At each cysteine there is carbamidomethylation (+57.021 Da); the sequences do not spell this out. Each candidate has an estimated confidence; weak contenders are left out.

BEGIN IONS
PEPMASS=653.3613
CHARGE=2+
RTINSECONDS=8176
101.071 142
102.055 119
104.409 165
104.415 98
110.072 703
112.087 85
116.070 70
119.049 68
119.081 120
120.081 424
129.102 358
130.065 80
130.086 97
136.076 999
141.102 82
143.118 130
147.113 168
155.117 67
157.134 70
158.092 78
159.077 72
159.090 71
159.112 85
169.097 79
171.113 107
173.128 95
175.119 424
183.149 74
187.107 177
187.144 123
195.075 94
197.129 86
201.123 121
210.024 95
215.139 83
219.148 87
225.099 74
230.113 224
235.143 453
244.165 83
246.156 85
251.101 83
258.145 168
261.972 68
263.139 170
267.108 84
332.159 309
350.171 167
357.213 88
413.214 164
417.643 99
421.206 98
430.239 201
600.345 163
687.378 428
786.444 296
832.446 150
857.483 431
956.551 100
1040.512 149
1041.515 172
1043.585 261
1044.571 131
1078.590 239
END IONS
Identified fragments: y1 = 175.119, y2 = 246.156, y4 = 430.239, y6 = 600.345, y7 = 687.378, y8 = 786.444, y9 = 857.483, y10 = 956.551, y11 = 1043.585, b2 = 263.139, b3 = 350.171, y1-NH3 = 158.092, y4-NH3 = 413.214, b3-H2O = 332.159, a2 = 235.143, int(VA-CO) = 143.118, int(SA) = 159.077, int(SV-CO) = 159.112, int(SV-H2O) = 169.097, int(VA) = 171.113, int(SV) = 187.107, int(YS) = 251.101, int(SVA) = 258.145, int(SVAV) = 357.213, int(YSVA) = 421.206, immonium R-NH3 = 112.087, immonium Y = 136.076
Top candidate: VYSVAVSGLPSAR
Match confidence: 99%
PTMs: none
Calculated monoisotopic mass: 1304.7089 Da
Protein: DNA topoisomerase 4 subunit A (parC, A0A0H3LUX0)
Position in protein: 584-596
Precursor neutral mass: 1304.708 Da
Stretches of unproven order: V1-Y2, G8-L9, P10-S11

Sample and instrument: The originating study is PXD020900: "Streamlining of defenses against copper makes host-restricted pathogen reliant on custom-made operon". Sample organism: Bordetella bronchiseptica. Recorded for this sample: material: cells; medium: Stainer-Scholte medium. Protease: trypsin. The instrument used was Q Exactive.